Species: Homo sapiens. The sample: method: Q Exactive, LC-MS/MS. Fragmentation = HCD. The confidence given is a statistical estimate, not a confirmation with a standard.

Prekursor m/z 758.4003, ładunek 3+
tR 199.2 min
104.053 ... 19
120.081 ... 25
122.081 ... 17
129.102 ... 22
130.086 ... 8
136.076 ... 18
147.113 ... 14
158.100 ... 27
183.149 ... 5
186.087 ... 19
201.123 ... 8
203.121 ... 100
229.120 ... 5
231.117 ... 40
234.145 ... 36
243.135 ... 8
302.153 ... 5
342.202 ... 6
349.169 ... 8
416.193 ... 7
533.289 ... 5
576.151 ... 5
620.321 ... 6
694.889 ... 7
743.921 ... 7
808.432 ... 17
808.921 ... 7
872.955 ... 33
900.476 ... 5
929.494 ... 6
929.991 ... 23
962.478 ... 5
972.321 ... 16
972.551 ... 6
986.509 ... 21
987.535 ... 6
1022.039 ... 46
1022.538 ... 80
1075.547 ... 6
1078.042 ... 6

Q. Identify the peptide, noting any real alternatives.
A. MVANIEEVLQRGEALSALDSK [99%]

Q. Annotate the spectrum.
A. 104.05 (imm M), 129.10 (y1-H2O), 130.09 (y1-NH3), 147.11 (y1), 186.09 (internal AN), 201.12 (internal LS), 203.12 (a2), 229.12 (internal EV), 231.12 (b2), 234.15 (y2), 243.14 (internal IE), 302.15 (b3), 342.20 (internal EVL), 349.17 (y3), 416.19 (b4), 533.29 (y5), 620.32 (y6), 743.92 (y14(2+)), 808.43 (y15(2+)), 872.96 (y16(2+)), 929.49 (y17(2+)), 986.51 (y18(2+)), 1022.04 (y19(2+)), 1022.54 (y19(2+) M+1)